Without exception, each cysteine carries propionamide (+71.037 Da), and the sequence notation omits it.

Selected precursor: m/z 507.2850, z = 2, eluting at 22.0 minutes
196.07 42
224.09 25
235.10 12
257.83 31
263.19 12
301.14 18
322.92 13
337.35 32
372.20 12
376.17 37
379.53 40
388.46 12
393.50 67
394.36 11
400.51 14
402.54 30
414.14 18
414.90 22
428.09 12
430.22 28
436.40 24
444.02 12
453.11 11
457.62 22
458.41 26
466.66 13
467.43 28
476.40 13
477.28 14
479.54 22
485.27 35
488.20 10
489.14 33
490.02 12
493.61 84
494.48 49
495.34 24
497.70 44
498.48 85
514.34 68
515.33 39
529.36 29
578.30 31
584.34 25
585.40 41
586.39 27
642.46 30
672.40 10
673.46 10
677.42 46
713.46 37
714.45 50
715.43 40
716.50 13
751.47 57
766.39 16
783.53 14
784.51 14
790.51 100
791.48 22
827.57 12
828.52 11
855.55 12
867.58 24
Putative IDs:
* SAAAAIVEPGK: 99%
Chemical formula: C44H76N12O15
Mass error: +0.1 ppm
Observed mass: 1012.555 Da
Order not shown by the fragments: S1-A2, E8-G10
Fragment annotation: {"430.22": "y4", "529.36": "y5 +V", "642.46": "y6 +I", "713.46": "y7 +A", "784.51": "y8 +A", "855.55": "y9 +A", "372.20": "b5", "485.27": "b6 +I", "584.34": "b7 +V", "867.58": "b10 +EPG", "301.14": "y3 or b4", "498.48": "prec-H2O++"}

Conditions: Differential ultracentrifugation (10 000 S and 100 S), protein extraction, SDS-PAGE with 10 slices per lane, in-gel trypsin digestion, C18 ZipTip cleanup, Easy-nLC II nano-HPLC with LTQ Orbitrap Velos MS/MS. The sample: run type: fraction series; organism: Methanosaeta and Candidatus Velamenicoccus archaeovorus (enrichment culture); material: cells; medium: methanogenic medium with limonene as carbon source; extract: 10 000 S pellet (10kS cells); fraction: gel slice 10. Digest: trypsin. Run on LTQ Orbitrap Velos, fragmented with CID. Fragment masses are of low resolution, good to about 0.5 m/z.